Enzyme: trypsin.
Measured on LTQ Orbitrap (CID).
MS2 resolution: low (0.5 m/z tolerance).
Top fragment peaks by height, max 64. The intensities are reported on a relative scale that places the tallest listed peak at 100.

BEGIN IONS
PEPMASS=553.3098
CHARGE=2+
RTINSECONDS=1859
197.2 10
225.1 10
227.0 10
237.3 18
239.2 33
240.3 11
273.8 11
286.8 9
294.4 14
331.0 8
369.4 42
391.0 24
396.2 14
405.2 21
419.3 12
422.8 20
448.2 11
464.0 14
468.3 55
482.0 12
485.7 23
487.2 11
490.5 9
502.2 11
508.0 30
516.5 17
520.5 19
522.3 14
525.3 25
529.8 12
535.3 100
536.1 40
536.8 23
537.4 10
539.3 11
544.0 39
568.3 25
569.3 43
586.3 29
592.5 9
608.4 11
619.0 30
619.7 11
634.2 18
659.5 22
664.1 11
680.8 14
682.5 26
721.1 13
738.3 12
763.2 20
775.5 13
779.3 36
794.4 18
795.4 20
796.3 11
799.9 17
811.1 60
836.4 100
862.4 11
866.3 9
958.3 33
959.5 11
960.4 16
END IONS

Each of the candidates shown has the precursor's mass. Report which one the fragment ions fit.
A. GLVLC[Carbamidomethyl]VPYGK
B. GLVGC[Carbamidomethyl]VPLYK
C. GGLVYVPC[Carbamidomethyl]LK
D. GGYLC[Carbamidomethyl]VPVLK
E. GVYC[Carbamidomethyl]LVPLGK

B, GLVGC[Carbamidomethyl]VPLYK. b and y ions matched to peaks: 4 for A, 10 for B, 3 for C, 2 for D and 1 for E.

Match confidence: secure
Fragment matches:
836.4 y7
468.3 y8²⁺
544.0 precursor-H2O²⁺
779.3 y6
586.3 b6
568.3 b6-H2O
405.2 y3-H2O
502.2 y4-H2O
487.2 b5